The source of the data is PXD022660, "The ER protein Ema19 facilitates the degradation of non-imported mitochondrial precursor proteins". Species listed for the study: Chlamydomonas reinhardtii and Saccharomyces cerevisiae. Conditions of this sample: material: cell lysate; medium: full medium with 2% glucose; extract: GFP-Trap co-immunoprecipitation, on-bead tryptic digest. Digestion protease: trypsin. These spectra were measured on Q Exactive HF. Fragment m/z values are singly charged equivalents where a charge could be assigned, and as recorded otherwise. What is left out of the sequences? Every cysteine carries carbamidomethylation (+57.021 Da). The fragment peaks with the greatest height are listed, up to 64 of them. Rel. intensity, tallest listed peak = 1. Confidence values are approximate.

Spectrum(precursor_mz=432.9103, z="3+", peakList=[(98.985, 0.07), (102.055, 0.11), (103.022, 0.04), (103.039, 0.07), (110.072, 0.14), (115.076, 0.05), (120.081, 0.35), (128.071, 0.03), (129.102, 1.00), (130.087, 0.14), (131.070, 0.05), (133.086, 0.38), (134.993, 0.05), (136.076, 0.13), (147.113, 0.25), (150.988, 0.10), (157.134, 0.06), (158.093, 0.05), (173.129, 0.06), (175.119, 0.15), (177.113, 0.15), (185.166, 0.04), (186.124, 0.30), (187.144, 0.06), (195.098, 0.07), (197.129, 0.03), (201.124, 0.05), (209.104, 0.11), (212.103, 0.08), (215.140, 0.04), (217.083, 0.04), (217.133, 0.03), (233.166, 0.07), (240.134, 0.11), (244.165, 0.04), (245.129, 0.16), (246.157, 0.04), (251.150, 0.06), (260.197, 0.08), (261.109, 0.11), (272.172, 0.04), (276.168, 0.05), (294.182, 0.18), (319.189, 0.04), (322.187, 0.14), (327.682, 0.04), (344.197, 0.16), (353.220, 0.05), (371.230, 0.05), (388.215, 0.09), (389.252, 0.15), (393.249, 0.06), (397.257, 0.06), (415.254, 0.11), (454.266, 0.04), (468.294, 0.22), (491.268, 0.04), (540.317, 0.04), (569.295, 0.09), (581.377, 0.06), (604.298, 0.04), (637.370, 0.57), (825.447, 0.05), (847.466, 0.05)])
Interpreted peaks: a1 102.055; Imm-H 110.072; y1-18 129.102; y1-17 130.087; y1 147.113; b3-18^2+ 177.113; b2-18 240.134; y2 260.197; int IAH 322.187; b3-18 353.220; b3 371.230; y3 397.257; b4-18 454.266; y4 468.294; b5-18 569.295; y5 581.377; y7 825.447
Putative peptide: EKITDEIAHLK
Probability correct: 99%
Mods: none
Chemical formula: C57H97N15O19
Monoisotopic mass: 1295.7085 Da
Mass error: +0.4 ppm
Cleavages seen: 7 of 10
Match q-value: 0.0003
Source protein: Sphingolipid long chain base-responsive protein LSP1 (LSP1, Q12230)
Residues: 147-157
Precursor neutral mass: 1295.709 Da
Order not shown by the fragments: E1-I3, D5-E6